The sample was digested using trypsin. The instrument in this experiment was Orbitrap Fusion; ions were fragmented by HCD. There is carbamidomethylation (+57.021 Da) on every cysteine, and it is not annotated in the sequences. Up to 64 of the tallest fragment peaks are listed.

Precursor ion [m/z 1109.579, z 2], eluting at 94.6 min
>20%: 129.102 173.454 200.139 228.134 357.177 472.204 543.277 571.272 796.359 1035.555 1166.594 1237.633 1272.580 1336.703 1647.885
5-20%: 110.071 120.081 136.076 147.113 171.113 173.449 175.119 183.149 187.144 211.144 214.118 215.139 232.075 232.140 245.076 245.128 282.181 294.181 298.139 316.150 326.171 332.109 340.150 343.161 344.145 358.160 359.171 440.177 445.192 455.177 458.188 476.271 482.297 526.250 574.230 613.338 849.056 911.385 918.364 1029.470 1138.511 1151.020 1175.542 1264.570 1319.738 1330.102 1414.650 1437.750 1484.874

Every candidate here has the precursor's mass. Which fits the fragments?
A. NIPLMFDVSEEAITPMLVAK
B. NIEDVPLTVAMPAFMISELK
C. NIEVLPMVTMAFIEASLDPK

The answer is B.

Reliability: near certain, 99%
Ion assignments: y1 (147.113) | y4 (476.271) | y9 (1035.555) | y10 (1166.594) | y11 (1237.633) | y12 (1336.703) | y13 (1437.750) | y15 (1647.885) | b2 (228.134) | b3 (357.177) | b4 (472.204) | b5 (571.272) | y1-H2O (129.102) | b3-NH3 (340.150) | b4-NH3 (455.177) | a2 (200.139) | a5 (543.277) | internal-VA (171.113) | internal-PL-CO (183.149) | internal-LT-CO (187.144) | internal-PL (211.144) | internal-LT (215.139) | internal-ED (245.076) | internal-EDV (344.145) | internal-IED (358.160) | internal-PLTVA (482.297) | internal-PLTVAM (613.338) | imm. F (120.081)